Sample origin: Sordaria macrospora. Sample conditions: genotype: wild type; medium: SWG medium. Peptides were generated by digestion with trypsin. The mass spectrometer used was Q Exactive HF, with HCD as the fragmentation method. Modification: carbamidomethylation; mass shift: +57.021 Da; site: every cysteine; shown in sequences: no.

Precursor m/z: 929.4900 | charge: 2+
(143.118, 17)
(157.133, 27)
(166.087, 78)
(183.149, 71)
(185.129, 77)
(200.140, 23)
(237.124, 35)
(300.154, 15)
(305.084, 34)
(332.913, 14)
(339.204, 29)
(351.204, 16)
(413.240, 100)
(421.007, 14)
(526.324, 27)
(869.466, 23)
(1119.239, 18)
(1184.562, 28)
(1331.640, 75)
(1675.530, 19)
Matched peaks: 157.133 (a2) | 166.087 (y1) | 185.129 (b2) | 237.124 (y2) | 339.204 (int(PIQ)) | 413.240 (b4) | 526.324 (b5) | 869.466 (b8)
Sequence: ALIDITNQEEGPIQVAF
ID confidence: 90%
Modified residues: none
Precursor error: +7.2 ppm
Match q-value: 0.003
Protein: Translocon-associated protein subunit alpha (SMACR_03217, A0A8S8ZYU1)
Residues: 66-82
Organism: Sordaria macrospora
Observed mass: 1856.965 Da
Peptide ends: one end was not made by the enzyme